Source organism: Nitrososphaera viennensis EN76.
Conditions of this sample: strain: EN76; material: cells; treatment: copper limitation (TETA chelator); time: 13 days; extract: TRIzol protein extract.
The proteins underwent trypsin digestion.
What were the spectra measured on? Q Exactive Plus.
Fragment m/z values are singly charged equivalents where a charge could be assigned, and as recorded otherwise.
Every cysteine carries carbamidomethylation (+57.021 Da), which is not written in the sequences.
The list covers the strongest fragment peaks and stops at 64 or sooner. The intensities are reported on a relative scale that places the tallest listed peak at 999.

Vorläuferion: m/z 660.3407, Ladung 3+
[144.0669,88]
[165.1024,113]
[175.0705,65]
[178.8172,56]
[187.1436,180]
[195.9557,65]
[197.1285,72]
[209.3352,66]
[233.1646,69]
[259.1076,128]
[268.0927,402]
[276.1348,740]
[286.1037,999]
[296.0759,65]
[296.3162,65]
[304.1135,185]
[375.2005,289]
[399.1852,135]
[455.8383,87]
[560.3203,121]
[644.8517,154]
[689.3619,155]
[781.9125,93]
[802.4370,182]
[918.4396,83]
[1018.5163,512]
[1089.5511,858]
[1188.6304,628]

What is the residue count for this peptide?
17 amino acid residues.

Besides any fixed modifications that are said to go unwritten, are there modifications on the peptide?
No modification to report.

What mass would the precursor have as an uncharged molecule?
Take the m/z, subtract 1.00728, multiply what remains by 3, and you get 1978.000 Da.

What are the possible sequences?
#1 DSTIFQVVATDIEEKQR (0.99)

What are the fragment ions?
175.0705: a2 | 276.1348: FQ internal | 286.1037: b3-H2O | 304.1135: b3 | 375.2005: FQV internal | 399.1852: b4-H2O | 560.3203: y4 | 689.3619: y5 | 781.9125: y13++ | 802.4370: y6 | 1018.5163: y8 | 1089.5511: y9 | 1188.6304: y10

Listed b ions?
b3.

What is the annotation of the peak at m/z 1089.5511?
The annotation at m/z 1089.5511 is y9, which stands for the last 9 residues (ATDIEEKQR), charge 1+.